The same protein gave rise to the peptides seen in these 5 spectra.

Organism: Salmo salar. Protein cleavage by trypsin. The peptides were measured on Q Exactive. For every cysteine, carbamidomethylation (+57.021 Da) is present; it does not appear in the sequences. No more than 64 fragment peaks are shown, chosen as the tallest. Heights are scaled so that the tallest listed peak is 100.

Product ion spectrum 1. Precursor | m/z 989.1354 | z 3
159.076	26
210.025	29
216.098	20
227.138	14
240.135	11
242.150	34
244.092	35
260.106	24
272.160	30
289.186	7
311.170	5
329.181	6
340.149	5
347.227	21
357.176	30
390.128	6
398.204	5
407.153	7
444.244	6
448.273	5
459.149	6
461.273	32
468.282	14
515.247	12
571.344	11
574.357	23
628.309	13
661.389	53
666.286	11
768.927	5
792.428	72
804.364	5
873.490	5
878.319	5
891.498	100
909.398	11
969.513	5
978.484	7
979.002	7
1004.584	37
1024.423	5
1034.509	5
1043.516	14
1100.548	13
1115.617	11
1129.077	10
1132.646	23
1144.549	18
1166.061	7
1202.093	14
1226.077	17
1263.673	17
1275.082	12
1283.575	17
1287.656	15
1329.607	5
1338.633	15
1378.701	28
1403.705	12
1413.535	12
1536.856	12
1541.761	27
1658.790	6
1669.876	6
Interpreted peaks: y3 347.227, y4 461.273, y5 574.357, y6 661.389, y7 792.428, y8 891.498, y9 1004.584, y10 1132.646, y11 1263.673, y12 1378.701, y13 1541.761, y14 1669.876, y17(2+) 979.002, y18(2+) 1043.516, y20(2+) 1144.549, y21(2+) 1226.077, y22(2+) 1283.575, b2 159.076, b3 272.160, b5 515.247, y4-NH3 444.244, y8-H2O 873.490, y10-NH3 1115.617, y18-H2O(2+) 1034.509, y22-NH3(2+) 1275.082, y23-H2O(2+) 1338.633, int NT 216.098, int IQ 242.150, int QD 244.092, int MQ 260.106, int LNT-H2O 311.170, int LNT 329.181, int IQD 357.176, int QDY 407.153
First choice: SAIQDYSDEGTQ[Deamidated]KYDMQIVMSLNTVK
Conf.: 0.95
Other contenders: none

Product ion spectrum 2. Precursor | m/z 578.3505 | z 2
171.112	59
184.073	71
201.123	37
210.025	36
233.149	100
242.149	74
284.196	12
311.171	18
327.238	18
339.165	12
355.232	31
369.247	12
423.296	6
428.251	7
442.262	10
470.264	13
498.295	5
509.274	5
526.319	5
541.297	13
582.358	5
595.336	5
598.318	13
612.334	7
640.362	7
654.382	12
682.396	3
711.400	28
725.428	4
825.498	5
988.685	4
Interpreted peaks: y2 233.149, b2 171.112, b3 242.149, b4 355.232, b7 654.382, b8 711.400, a4 327.238, int VT 201.123, int VAL 284.196
First choice: AVALLEGGIVTL
Conf.: 0.99
Other contenders: none

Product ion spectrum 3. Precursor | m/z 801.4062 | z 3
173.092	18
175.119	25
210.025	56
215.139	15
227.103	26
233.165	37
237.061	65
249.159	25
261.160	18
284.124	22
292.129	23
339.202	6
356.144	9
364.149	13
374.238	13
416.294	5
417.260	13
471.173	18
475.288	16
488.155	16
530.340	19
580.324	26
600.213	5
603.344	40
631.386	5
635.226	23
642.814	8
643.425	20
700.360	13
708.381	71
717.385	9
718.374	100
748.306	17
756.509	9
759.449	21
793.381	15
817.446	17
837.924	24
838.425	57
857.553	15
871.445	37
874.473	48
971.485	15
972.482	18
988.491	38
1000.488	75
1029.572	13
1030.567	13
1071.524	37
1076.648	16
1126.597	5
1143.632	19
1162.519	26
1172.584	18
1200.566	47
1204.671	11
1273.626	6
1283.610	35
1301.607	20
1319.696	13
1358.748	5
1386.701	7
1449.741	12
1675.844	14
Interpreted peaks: y3 374.238, y4 475.288, y6 603.344, y7 718.374, y8 817.446, b3 417.260, b4 580.324, b5 708.381, b6 871.445, b7 1000.488, b8 1071.524, b9 1200.566, b10 1301.607, b13(2+) 793.381, y7-H2O 700.360, y10-NH3 971.485, b10-H2O 1283.610, a10 1273.626, int AT 173.092, int TL 215.139, int FL-CO 233.165, int FL 261.160, int YQ 292.129, int YEA 364.149, y10-NH3 M+1 972.482
First choice: RFLYQYEAETLNGVN[Deamidated]GATNLK
Conf.: 0.98
Other contenders: none

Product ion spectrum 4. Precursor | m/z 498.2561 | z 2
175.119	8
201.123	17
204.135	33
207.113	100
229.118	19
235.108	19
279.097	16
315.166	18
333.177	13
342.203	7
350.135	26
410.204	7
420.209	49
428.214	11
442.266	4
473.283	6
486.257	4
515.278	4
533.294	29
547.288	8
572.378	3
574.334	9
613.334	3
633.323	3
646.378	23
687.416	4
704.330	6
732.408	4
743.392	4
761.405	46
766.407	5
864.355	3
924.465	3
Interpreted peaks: y2 204.135, y3 333.177, y4 420.209, y5 533.294, y6 646.378, y7 761.405, y8 924.465, b2 235.108, b3 350.135, y3-H2O 315.166, y5-H2O 515.278, y7-H2O 743.392, a2 207.113, int LS 201.123, int DL 229.118, int YD 279.097, int DLL 342.203
First choice: AYDLLSEGK
Conf.: 0.99
Other contenders: none

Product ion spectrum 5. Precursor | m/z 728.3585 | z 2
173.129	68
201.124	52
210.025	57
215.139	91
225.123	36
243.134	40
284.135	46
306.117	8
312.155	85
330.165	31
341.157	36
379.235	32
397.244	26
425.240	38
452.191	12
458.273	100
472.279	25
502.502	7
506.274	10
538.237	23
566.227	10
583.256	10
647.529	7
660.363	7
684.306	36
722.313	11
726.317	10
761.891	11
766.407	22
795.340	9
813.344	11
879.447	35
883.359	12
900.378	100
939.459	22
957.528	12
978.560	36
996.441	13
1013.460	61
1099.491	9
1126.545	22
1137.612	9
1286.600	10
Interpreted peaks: y2 284.135, y3 341.157, y5 583.256, y6 684.306, y7 813.344, y8 900.378, y9 1013.460, y10 1126.545, b2 243.134, b3 330.165, y4-NH3 452.191, y5-NH3 566.227, y7-H2O 795.340, y8-NH3 883.359, y9-NH3 996.441, b2-H2O 225.123, b3-H2O 312.155, b4-H2O 425.240, a2 215.139, int LS-CO 173.129, int LS 201.124
First choice: ELSILSETNQGHQ
Conf.: 0.99
Other contenders: none

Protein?
Apolipoprotein B-100 (LOC106571178, A0A1S3M854).